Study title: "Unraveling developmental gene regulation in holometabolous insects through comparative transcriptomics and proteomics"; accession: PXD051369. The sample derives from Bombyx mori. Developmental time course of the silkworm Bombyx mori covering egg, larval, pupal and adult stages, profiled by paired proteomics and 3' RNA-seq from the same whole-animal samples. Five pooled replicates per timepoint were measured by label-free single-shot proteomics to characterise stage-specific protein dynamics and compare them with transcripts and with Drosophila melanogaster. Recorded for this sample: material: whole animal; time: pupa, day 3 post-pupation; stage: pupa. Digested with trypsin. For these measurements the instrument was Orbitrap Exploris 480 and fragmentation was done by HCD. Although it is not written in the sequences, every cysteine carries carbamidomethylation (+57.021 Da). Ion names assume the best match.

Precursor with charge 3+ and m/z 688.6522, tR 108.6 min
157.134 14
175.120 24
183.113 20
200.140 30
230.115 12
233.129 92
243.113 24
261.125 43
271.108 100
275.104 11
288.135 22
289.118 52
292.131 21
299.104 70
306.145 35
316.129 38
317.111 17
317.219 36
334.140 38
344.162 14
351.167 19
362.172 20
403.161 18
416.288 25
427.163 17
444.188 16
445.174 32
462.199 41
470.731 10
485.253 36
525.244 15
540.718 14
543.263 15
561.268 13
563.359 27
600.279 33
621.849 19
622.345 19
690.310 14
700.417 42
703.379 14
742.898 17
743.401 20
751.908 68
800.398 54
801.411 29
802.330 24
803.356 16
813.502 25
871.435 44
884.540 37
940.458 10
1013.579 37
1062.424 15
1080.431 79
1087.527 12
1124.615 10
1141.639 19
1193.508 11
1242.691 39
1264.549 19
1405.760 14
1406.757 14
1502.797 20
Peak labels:
233.129 a2
1080.431 b9
800.398 y6
871.435 y7
261.125 b2
485.253 y3
600.279 b5
175.120 y1
802.330 b7
243.113 b2-H2O
292.131 y4-NH3 2+
362.172 b3
1264.549 b11
1062.424 b9-H2O
344.162 b6 2+
540.718 b9 2+
1193.508 b10
Top hit: [+42.0106]-AFTHTSDYDLAISDYFR
P(correct): 0.70